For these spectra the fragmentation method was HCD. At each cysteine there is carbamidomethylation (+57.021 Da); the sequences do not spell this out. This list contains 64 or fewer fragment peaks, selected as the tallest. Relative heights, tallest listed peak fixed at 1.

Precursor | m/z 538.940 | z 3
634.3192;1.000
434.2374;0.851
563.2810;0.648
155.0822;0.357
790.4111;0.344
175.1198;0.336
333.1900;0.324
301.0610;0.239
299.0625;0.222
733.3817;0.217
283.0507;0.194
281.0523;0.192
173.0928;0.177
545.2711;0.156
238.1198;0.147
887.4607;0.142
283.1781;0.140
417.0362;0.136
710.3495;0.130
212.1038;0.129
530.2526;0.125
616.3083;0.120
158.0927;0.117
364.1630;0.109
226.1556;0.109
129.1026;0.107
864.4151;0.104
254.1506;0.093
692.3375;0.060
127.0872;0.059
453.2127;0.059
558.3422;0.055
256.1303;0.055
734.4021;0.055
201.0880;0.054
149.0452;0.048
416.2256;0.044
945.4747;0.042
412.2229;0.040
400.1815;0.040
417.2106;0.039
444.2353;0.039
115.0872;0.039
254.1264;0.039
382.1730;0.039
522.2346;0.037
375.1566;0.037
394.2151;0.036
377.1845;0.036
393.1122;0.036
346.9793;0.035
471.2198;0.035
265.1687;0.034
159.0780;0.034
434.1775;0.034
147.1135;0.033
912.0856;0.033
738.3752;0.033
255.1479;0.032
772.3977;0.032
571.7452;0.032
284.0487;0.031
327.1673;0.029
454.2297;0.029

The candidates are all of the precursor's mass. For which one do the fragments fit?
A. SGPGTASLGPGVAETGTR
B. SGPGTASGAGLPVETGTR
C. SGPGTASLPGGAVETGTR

Best fit: A
b and y ion matches: 11 for A, 6 for B and 8 for C.

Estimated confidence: very strong, 99%
Peak assignments: internal GP-CO = 127.0872, internal GP = 155.0822, y1-NH3 = 158.0927, internal GT = 159.0780, internal TA = 173.0928, y1 = 175.1198, internal AE = 201.0880, internal GPG = 212.1038, internal PGT-H2O = 238.1198, internal PGV = 254.1506, internal PGT = 256.1303, internal PGTA = 327.1673, y3 = 333.1900, b5-H2O = 382.1730, b5 = 400.1815, y4-H2O = 416.2256, y4-NH3 = 417.2106, y4 = 434.2374, y9 2+ = 444.2353, b6-H2O = 453.2127, internal PGVAE = 454.2297, b6 = 471.2198, y5-H2O = 545.2711, y5 = 563.2810, y6-H2O = 616.3083, y6 = 634.3192, b9-H2O = 710.3495, y7 = 733.3817, y8-H2O = 772.3977, y8 = 790.4111, y9 = 887.4607